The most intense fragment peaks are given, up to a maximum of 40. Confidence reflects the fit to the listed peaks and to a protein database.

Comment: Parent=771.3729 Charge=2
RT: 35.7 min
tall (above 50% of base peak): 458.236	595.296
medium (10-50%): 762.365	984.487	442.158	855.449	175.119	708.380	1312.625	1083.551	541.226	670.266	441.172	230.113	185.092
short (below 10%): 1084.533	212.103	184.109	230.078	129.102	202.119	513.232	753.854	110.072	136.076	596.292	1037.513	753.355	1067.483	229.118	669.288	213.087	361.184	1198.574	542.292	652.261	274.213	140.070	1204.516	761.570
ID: QTGGDVEFIHPGER
Confidence: 99%
Theoretical neutral mass: 1540.7270 Da; Intensity explained: 84%; Bond coverage: 9 of 13; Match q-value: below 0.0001; Source protein: von Willebrand factor type A domain protein (MXAN_0776, Q1DE81); Protein positions: 424-437; Observed mass: 1540.731 Da
Peak identities: y4 (458.236), y5 (595.296), prec-H2O 2+ (762.365), y8 (984.487), b5-NH3 (442.158), y7 (855.449), y1 (175.119), y6 (708.380), y12 (1312.625), y9 (1083.551), b6-NH3 (541.226), b7-NH3 (670.266), b5-H2O (441.172), b2 (230.113), b2-H2O (212.103), int GGD (230.078), a2 (202.119), immonium H (110.072), b10-NH3 (1067.483), int VE (229.118), b7-H2O (669.288), b2-NH3 (213.087), y3 (361.184)

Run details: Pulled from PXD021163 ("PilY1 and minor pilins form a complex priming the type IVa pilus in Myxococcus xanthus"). The sample was taken from Myxococcus xanthus DK 1622. Experimental condition: strain: DK1622 derivative. The digestion used trypsin. MS used: Q Exactive.